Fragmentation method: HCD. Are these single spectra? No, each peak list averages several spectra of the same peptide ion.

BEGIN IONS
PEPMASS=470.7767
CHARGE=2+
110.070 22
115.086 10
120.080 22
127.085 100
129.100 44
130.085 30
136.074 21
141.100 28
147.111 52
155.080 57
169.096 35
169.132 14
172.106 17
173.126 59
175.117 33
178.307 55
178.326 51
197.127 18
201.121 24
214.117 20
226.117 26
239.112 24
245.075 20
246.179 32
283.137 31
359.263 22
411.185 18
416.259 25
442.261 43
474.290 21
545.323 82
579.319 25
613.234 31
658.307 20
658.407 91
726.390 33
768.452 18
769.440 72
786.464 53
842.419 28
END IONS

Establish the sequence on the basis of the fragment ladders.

Precursor (2+) at m/z 470.7767: neutral mass 939.539 Da.

y series, read from the C-terminus, beginning at water plus a proton (19.018):
y1 147.111: +128.093 = K
y2 246.179: +99.068 = V
y3 359.263: +113.084 = L/I
y4 474.290: +115.027 = D
y5 545.323: +71.033 = A
y6 658.407: +113.084 = L/I
y7 786.464: +128.057 = Q
The whole peptide (MH+) lies 154.08 above the last y ion, matching maybe G + P; order not shown

b ions read from the N-terminal end; the starting point is a proton (1.007):
b2 155.080: +154.073 = maybe G + P; order not shown
b3 283.137: +128.057 = Q

Combined: {154.073}QLADLVK. These steps give only the mass of each gap. Mass does not tell L from I, so L stands for either.

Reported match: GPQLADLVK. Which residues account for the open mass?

Gap 154.073 -> GP (154.074)
Peptide mass: 939.539 Da (calculated).

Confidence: near certain, 99%
Ion assignments: a2 at 127.085 | y6 at 658.407 | y5 at 545.323 | y7-NH3 at 769.440 | b2 at 155.080 | y7 at 786.464 | y1 at 147.111 | y1-H2O at 129.100 | y8++ at 442.261 | y2 at 246.179 | b3 at 283.137 | y1-NH3 at 130.085 | int(PQ) at 226.117 | y3 at 359.263 | y4 at 474.290 | y7-H2O at 768.452